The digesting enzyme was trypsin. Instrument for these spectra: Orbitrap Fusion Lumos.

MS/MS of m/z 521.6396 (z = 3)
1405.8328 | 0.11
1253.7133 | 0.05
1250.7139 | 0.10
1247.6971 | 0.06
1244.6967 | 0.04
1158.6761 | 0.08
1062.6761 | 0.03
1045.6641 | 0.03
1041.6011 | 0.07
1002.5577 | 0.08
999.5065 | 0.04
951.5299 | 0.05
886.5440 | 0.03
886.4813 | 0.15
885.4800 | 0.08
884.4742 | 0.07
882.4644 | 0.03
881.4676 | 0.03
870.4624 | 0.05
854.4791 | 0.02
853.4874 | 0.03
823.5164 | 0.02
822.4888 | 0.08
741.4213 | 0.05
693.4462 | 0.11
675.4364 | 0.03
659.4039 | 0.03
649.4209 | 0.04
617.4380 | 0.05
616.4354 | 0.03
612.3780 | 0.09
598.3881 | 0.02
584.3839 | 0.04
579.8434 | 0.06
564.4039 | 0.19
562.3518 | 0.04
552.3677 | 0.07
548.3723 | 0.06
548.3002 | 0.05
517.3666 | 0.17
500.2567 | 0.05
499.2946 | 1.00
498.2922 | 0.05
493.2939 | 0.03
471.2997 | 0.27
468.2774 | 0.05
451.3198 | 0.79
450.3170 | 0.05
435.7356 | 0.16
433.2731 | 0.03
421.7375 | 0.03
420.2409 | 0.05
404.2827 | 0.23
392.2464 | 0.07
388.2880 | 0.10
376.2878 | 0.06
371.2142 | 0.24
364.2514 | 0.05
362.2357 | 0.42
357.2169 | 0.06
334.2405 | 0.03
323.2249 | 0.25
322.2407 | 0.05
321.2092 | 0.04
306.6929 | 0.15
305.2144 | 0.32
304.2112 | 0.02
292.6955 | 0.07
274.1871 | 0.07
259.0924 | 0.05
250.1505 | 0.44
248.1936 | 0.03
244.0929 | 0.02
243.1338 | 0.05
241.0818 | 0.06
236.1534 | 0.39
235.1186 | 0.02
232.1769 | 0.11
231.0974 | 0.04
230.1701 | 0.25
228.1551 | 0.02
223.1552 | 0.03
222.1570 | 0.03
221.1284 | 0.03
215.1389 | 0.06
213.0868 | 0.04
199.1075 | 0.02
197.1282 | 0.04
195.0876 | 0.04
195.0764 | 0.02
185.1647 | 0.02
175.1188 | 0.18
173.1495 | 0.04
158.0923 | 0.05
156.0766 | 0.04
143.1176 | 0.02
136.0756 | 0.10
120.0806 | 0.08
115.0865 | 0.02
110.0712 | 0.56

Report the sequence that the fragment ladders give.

The 3+ precursor ion, m/z 521.6396, has neutral mass 1561.897 Da.

y ions: C-terminus first, starting mass water plus a proton (19.018):
y1 451.3198: +432.3020 = K(+304.21)
y2 564.4039: +113.0841 = L/I
y3 693.4462: +129.0423 = E
y4 822.4888: +129.0426 = E
y5 951.5299: +129.0411 = E
Between the last y ion and the whole peptide (MH+): 611.37 = a gap that this step does not resolve

Beginning at a proton (1.007), read the b ions from the N-terminus:
b1 362.2357: +361.2284 = G with the terminal +304.21
b2 499.2946: +137.0589 = H
b3 612.3780: +113.0834 = L/I
b4 741.4213: +129.0433 = E
b5 870.4624: +129.0411 = E
b6 999.5065: +129.0441 = E
What is left from the last b ion to MH+ less water: 545.39 = perhaps K(+304.21) + L/I (order unknown)

[+304.2071]-GHLEEEIK[+304.2071] is the matched peptide, and its calculated mass is 1561.896 Da. Telling L from I takes more than these masses.

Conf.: 99%
Fragment matches:
mz,ion
499.2946,b2
451.3198,y1
110.0712,immonium H
250.1505,b2++
362.2357,b1
305.2144,tag ion
471.2997,a2
371.2142,b4++
564.4039,y2
435.7356,b5++
306.6929,b3++
693.4462,y3
612.3780,b3
822.4888,y4
215.1389,internal-LE-CO
241.0818,internal-EE-H2O
243.1338,internal-LE
259.0924,internal-EE
951.5299,y5
500.2567,b6++
741.4213,b4
870.4624,b5
584.3839,a3
231.0974,internal-EE-CO
999.5065,b6
675.4364,y3-H2O
334.2405,a1